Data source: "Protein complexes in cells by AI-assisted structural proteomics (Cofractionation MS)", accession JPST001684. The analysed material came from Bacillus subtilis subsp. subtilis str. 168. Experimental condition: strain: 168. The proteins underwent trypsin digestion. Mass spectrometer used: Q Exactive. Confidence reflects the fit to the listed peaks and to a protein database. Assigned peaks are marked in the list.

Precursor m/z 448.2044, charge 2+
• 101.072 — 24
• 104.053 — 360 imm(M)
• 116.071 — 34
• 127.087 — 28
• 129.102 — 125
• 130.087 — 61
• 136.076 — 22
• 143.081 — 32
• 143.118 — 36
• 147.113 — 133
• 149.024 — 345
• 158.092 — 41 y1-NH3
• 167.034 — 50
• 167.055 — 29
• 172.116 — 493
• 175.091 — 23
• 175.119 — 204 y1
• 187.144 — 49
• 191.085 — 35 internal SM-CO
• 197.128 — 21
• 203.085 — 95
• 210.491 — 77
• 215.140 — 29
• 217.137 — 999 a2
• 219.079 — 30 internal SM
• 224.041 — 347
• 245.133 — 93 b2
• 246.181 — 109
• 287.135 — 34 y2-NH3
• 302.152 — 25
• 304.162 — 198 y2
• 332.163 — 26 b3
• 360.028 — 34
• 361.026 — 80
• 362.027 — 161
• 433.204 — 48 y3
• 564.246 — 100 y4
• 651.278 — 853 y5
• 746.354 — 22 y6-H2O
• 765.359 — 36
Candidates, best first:
* MLSMEER: 98%
Mods: none
Molecular formula: C35H62N10O13S2
Calculated monoisotopic mass: 894.3939 Da
Mass error: +0.4 ppm
Explained intensity: 55%
Bond coverage: 5 of 6
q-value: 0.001
Species: Bacillus subtilis
Order not fixed by the main ion series: M1-L2